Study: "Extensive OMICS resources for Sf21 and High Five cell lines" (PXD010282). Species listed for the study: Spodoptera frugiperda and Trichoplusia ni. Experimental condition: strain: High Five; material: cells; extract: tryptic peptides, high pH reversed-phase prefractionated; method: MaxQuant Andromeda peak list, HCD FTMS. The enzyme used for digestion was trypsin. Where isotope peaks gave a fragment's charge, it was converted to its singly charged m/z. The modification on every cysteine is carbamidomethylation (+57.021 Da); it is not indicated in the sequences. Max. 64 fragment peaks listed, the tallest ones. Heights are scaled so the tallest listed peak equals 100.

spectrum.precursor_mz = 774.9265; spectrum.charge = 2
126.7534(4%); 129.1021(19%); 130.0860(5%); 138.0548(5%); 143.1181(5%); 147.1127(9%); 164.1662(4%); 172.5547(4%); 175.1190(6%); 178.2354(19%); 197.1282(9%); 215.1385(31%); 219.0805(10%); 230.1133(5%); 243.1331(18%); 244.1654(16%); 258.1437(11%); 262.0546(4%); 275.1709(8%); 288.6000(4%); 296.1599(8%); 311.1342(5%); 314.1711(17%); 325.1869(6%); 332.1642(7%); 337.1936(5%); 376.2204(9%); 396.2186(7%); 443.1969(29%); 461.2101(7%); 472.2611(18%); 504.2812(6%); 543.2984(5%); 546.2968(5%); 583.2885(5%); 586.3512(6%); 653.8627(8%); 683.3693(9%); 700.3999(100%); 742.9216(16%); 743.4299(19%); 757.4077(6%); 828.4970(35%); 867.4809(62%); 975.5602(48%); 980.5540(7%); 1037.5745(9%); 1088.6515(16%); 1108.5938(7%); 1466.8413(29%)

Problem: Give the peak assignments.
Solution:
* 147.1127 = y1
* 275.1709 = y2
* 376.2204 = y3
* 504.2812 = y4
* 700.3999 = y6
* 828.4970 = y7
* 975.5602 = y8
* 1088.6515 = y9
* 653.8627 = y11^2
* 243.1331 = b2
* 314.1711 = b3
* 461.2101 = b4
* 129.1021 = y1-H2O
* 130.0860 = y1-NH3
* 258.1437 = y2-NH3
* 683.3693 = y6-NH3
* 296.1599 = b3-H2O
* 443.1969 = b4-H2O
* 215.1385 = a2
* 197.1282 = int. PV
* 219.0805 = int. AM(ox)
* 230.1133 = int. QT
* 325.1869 = int. PVQ
* 332.1642 = int. LAM(ox)

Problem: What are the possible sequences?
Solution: ELAM(ox)LFKPVQTQK [99%]

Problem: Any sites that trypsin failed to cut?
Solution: Count: 0.

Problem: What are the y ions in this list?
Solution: y1, y2, y3, y4, y6, y7, y8, y9 and y11.

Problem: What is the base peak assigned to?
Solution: The m/z 700.3999 peak is y6, meaning the last 6 residues (PVQTQK), charge 1+.

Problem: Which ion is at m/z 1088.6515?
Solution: The peak at m/z 1088.6515 comes from y9, that is, the last 9 residues (LFKPVQTQK), charge 1+.